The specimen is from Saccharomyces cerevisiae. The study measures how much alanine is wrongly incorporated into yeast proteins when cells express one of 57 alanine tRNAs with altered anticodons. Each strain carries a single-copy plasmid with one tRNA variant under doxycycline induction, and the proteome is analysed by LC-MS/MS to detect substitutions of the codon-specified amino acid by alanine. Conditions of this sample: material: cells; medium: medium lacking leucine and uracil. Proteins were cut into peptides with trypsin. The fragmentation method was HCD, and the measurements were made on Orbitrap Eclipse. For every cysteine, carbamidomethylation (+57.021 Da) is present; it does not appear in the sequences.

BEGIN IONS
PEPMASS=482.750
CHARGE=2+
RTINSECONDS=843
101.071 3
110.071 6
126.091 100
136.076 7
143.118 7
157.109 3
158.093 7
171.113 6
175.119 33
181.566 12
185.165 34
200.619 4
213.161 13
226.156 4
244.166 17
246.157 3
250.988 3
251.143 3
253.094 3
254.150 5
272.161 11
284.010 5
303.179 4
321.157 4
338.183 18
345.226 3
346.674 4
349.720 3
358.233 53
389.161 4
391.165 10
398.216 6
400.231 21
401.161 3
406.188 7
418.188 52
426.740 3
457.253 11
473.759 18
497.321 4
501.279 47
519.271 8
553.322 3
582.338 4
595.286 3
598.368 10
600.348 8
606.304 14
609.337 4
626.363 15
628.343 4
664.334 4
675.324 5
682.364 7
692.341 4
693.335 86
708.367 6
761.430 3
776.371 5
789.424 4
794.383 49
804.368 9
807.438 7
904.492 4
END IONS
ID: K[+42.0106]TSSLCAR
Certainty: good, 95%
PTMs: acetylation on K1 | Molecular formula: C38H69N13O14S | Backbone bonds with an ion: 7 of 7 | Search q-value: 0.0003 | Protein: Chromatin-remodeling ATPase INO80 (INO80, P53115) | Position in protein: 505-512 | Measured neutral mass: 963.485 Da | Order not shown by the fragments: none
Assigned peaks: 126.091 (imm. K(ac)-NH3) | 693.335 (y6) | 794.383 (y7) | 175.119 (y1) | 244.166 (a2) | 606.304 (y5) | 272.161 (b2) | 519.271 (y4) | 158.093 (y1-NH3) | 143.118 (a1) | 406.188 (y3) | 776.371 (y7-H2O) | 675.324 (y6-H2O) | 254.150 (b2-H2O) | 389.161 (y3-NH3) | 157.109 (y1-H2O) | 246.157 (y2)
Looks chimeric with: RVLQEYR [z=2] - 338.183 (y2) | 497.321 (b4) | 595.286 (y4) | 626.363 (b5) | 708.367 (y5) | 789.424 (b6) | 807.438 (y6)